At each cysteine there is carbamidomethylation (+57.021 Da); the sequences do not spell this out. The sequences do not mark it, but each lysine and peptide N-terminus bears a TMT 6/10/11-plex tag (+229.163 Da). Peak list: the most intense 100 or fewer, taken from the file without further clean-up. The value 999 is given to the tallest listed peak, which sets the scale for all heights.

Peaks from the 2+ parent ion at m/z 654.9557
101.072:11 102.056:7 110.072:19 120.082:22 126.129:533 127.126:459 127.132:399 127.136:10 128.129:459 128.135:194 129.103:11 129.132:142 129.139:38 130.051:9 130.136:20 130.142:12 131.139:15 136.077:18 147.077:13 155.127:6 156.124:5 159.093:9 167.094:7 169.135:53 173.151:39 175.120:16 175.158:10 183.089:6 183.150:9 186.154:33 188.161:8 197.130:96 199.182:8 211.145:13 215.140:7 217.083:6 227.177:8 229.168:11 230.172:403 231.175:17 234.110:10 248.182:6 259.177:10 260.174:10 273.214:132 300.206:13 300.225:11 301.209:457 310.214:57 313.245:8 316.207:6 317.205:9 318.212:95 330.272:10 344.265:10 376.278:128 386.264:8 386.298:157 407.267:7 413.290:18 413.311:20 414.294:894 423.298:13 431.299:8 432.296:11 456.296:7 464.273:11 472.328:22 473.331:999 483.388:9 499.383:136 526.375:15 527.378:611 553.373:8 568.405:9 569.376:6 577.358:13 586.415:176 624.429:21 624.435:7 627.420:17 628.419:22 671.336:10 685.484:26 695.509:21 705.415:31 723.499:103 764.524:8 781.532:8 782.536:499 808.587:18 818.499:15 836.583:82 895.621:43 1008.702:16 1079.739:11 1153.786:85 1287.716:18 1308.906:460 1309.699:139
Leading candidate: ALIPVLPK, 99%
Modifications: only the fixed ones | Molecular formula: C58[13C]8H115N11[15N]2O13 | Intensity explained: 89% | Protein: Polyribonucleotide nucleotidyltransferase (pnp, Q0KCT4) | Protein positions: 412-419 | Residues whose order the peaks leave open: none
Assignments: tag reporter at 126.129, tag reporter at 127.126, tag reporter at 127.132, tag reporter at 127.136, tag reporter at 128.129, tag reporter at 128.135, tag reporter at 129.132, tag reporter at 129.139, tag reporter at 130.136, tag reporter at 130.142, tag reporter at 131.139, internal-PV-CO at 169.135, internal-IP-CO at 183.150, internal-PV at 197.130, internal-LI-CO at 199.182, internal-IP at 211.145, internal-LI at 227.177, intact tag at 230.172, intact tag isotope at 231.175, a1 at 273.214, b1 at 301.209, internal-IPV at 310.214, y1 at 376.278, a2 at 386.298, internal-PVLP at 407.267, b2 at 414.294, internal-LIPV at 423.298, y2 at 473.331, a3 at 499.383, b3 at 527.378, y3-H2O at 568.405, y3 at 586.415, b4 at 624.429, y4 at 685.484, a5 at 695.509, b5 at 723.499, y5 at 782.536, a6 at 808.587, b6 at 836.583, y6 at 895.621, y7 at 1008.702, p at 1308.906

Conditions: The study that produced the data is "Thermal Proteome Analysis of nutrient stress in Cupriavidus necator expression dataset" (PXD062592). Source organism: Cupriavidus necator H16. Protein cleavage by trypsin. Spectra from Q Exactive. Fragment peaks have been charge-reduced to 1+ wherever their charge could be determined.